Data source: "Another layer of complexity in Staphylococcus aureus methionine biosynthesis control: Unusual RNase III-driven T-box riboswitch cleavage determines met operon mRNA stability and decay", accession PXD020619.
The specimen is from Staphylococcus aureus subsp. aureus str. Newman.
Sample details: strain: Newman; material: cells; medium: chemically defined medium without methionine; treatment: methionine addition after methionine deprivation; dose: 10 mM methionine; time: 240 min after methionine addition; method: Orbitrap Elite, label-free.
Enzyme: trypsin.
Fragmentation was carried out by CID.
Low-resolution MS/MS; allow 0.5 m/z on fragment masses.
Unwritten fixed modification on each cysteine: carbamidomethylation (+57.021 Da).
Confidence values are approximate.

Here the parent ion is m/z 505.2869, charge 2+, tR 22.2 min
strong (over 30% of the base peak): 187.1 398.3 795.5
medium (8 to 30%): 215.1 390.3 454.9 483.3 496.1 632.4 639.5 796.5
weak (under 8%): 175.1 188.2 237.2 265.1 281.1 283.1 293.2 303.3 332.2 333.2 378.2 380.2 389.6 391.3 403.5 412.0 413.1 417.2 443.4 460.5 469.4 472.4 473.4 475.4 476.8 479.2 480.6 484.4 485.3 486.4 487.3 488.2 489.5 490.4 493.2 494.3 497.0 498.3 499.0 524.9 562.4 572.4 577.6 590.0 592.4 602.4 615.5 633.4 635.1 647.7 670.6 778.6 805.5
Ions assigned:
- y1 +R, 175.1
- y2 +K, 303.3
- y3 +S, 390.3
- y5 +EI, 632.4
- y6 +Y, 795.5
- y6++, 398.3
- y7++ +I, 454.9
- b2 +TI, 215.1
- b3 +Y, 378.2
- a2, 187.1
- a5, 592.4
- p-H2O++, 496.1
- y3 isotope, 391.3
- y5 isotope, 633.4
- y6 isotope, 796.5
Best match: TIYEISKR
Chance of being right: 99%
Modifications: none
Elemental formula: C45H76N12O14
Error: -1.1 ppm
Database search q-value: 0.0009
Species: Staphylococcus aureus
Neutral mass: 1008.559 Da